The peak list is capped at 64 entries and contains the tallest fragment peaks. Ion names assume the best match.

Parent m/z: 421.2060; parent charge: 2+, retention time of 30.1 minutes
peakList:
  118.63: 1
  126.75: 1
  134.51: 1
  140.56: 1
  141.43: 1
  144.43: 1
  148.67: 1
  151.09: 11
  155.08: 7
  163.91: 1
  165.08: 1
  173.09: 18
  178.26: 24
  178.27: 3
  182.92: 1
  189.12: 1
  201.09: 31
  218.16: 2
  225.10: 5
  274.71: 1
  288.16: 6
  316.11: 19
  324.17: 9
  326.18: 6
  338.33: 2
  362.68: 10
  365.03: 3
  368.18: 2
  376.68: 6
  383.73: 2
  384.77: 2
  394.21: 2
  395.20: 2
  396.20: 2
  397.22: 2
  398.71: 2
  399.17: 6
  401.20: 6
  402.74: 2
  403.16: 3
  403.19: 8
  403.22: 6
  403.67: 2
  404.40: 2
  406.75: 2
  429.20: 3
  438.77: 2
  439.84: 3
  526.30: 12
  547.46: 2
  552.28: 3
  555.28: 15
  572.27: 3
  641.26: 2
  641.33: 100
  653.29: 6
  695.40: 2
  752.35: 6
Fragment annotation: 189.12 (y2) | 326.18 (y3) | 526.30 (y5) | 641.33 (y6) | 201.09 (b2) | 316.11 (b3) | 429.20 (b4) | 653.29 (b6) | 752.35 (b7) | 376.68 (b7²⁺) | 395.20 (y4-H2O) | 173.09 (a2) | 401.20 (a4) | 225.10 (int. SH) | 324.17 (int. SHV)
Candidate sequences:
1. AEDLSHVA: 0.99
Mods: none
Theoretical neutral mass: 840.3977 Da
Explained intensity: 60%
Backbone bonds with an ion: 6 of 7
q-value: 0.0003
Source protein: Serine/threonine-protein kinase SMG1 (SMG1, Q96Q15)

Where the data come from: Sample origin: Homo sapiens. No enzymatic digestion preceded the measurement of these peptides. Setup: Orbitrap Fusion Lumos, CID.